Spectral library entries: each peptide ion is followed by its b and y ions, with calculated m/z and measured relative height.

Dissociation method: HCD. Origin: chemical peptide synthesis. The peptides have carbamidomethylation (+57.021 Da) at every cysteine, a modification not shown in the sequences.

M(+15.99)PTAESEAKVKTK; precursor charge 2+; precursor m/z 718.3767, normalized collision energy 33
147.113	23 (y1)
245.095	100 (b2)
248.160	82 (y2)
346.143	23 (b3)
376.255	50 (y3)
417.180	23 (b4)
546.223	27 (b5)
596.333	59 (y11²⁺)
603.419	23 (y5)
644.859	50 (y12²⁺)
674.456	32 (y6)
833.335	23 (b8)
890.531	91 (y8)
1019.573	73 (y9)
1060.498	18 (b10)
1090.610	77 (y10)
1191.658	27 (y11)
1288.711	27 (y12)

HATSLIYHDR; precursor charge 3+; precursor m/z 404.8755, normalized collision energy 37
175.119	95 (y1)
209.103	100 (b2)
214.106	34 (y3²⁺)
290.146	33 (y2)
295.638	7 (y4²⁺)
310.151	18 (b3)
397.183	34 (b4)
427.205	65 (y3)
510.267	27 (b5)
590.268	94 (y4)
623.351	4 (b6)
703.352	24 (y5)
816.436	6 (y6)
903.468	4 (y7)

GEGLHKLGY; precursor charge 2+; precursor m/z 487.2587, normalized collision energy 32
182.081	50 (y1)
187.071	60 (b2)
239.103	41 (y2)
244.093	62 (b3)
309.174	60 (y5²⁺)
352.187	6 (y3)
357.177	2 (b4)
365.716	15 (y6²⁺)
368.211	9 (b7²⁺)
394.227	75 (y7²⁺)
396.722	6 (b8²⁺)
458.748	13 (y8²⁺)
480.282	65 (y4)
494.236	21 (b5)
617.341	100 (y5)
622.331	23 (b6)
730.425	7 (y6)
735.415	23 (b7)
787.446	34 (y7)
792.436	15 (b8)

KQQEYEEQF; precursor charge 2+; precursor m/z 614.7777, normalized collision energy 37
166.086	100 (y1)
257.161	20 (b2)
294.145	11 (y2)
385.219	26 (b3)
514.262	40 (b4)
677.325	45 (b5)
806.368	58 (b6)
935.411	23 (b7)
1063.469	5 (b8)

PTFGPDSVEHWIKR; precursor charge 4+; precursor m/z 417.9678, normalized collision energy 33
175.119	64 (y1)
199.108	20 (b2)
303.214	23 (y2)
346.176	9 (b3)
370.222	59 (y5²⁺)
403.198	100 (b4)
416.298	35 (y3)
434.743	33 (y6²⁺)
484.277	23 (y7²⁺)
527.793	50 (y8²⁺)
585.307	25 (y9²⁺)
602.377	97 (y4)
615.277	14 (b6)
633.833	2 (y10²⁺)
662.344	8 (y11²⁺)
739.436	41 (y5)
868.479	33 (y6)

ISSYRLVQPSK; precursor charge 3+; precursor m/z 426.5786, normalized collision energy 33
147.113	35 (y1)
201.123	19 (b2)
234.145	25 (y2)
304.164	1 (b5²⁺)
331.198	87 (y3)
459.256	3 (y4)
495.790	4 (y8²⁺)
539.306	31 (y9²⁺)
558.325	2 (y5)
566.311	1 (b10²⁺)
582.822	100 (y10²⁺)
607.320	10 (b5)
671.409	2 (y6)